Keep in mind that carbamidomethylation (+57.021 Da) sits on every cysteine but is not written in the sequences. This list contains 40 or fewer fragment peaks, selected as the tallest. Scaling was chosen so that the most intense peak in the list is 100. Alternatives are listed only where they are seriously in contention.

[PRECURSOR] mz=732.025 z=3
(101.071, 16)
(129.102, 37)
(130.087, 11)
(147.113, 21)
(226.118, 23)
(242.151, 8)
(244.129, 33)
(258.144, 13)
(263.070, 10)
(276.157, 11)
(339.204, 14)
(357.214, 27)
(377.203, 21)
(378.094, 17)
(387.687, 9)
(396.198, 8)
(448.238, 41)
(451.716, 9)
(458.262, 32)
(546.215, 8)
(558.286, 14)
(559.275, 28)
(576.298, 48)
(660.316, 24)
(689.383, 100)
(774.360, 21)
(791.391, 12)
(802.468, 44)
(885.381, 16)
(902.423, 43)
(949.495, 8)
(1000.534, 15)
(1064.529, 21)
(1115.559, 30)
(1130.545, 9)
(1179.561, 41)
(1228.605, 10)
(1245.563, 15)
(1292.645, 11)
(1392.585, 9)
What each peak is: 147.113 y1 | 276.157 y2 | 377.203 y3 | 448.238 y4 | 576.298 y5 | 689.383 y6 | 802.468 y7 | 949.495 y8 | 1064.529 y9 | 1179.561 y10 | 1292.645 y11 | 244.129 b2 | 357.214 b3 | 458.262 b4 | 660.316 b6 | 774.360 b7 | 387.687 b7^2+ | 902.423 b8 | 451.716 b8^2+ | 1130.545 b10 | 1245.563 b11 | 1392.585 b12 | 129.102 y1-18 | 130.087 y1-17 | 258.144 y2-18 | 558.286 y5-18 | 559.275 y5-17 | 1000.534 y9-64 | 1115.559 y10-64 | 226.118 b2-18 | 339.204 b3-18 | 242.151 internal QL | 263.070 internal DM[Oxidation] | 101.071 imm Q
Assignment: DKITSDNQLDDM[Oxidation]ILQATEK (99%)
PTMs: oxidation on M12
Elemental formula: C90H152N24O37S
Calculated monoisotopic mass: 2193.0471 Da
Matched intensity: 92%
Bonds covered: 16 of 18
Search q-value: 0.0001
Source protein: Large ribosomal subunit protein mL50 (MRPL13, Q02204)
Position in protein: 121-139
Organism: Saccharomyces cerevisiae
Precursor neutral mass: 2193.053 Da

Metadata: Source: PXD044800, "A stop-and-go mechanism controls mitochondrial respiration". Taxonomy: Saccharomyces cerevisiae. The study asks how assembly of respiratory complex IV and ATP synthase (complex V) is coordinated in yeast mitochondria, identifying the protein Mra1 as a brake on complex IV assembly. Mitochondria from wild-type and knockout yeast were analysed by complexome profiling (blue-native gel slices) and by differential label-free proteomics of triplicate mitochondrial preparations. Experimental condition: material: mitochondria. enzyme=trypsin. MS instrument: Orbitrap Exploris 480.